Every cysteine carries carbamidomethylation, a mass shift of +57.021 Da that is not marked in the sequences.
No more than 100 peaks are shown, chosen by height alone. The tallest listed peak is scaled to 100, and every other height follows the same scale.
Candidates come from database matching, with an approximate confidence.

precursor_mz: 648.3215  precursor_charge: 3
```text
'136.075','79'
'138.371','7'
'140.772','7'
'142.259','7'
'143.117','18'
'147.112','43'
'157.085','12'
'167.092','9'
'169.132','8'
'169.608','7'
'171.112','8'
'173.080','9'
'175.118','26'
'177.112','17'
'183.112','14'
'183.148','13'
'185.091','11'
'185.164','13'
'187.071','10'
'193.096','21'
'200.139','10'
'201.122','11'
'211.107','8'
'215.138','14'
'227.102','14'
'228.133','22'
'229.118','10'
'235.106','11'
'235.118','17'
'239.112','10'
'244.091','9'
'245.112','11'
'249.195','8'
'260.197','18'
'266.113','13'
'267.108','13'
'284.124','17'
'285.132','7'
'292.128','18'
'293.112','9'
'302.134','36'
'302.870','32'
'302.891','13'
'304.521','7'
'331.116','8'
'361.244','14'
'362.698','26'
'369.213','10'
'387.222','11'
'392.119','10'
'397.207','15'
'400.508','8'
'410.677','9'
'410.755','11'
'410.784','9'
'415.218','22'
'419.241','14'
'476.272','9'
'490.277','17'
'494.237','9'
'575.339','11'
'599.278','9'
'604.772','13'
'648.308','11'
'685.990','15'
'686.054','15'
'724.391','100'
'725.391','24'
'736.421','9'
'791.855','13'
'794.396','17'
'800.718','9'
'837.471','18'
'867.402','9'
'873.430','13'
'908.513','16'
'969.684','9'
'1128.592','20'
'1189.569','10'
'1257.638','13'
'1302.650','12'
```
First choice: LNEHFLNTTDFLDTIK + a sodium ion in place of a proton (+21.982 Da) (site open) (prob. 0.90)
Protein: Isocitrate dehydrogenase [NADP], mitochondrial (Idh2, P54071)
Position in protein: 427-442
Protein's organism: Mus musculus
Precursor neutral mass: 1941.943 Da
Annotated peaks:
147.11: y1
200.14: a2
211.11: b2-NH3
228.13: b2
260.20: y2
361.24: y3
476.27: y4
494.24: b4
736.42: y6
791.86: b13^2
873.43: y7
1189.57: y10
1302.65: y11

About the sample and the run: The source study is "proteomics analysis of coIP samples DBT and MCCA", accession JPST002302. Species of origin: Mus musculus. Protease for the digest: trypsin. Instrument: Q Exactive, HCD.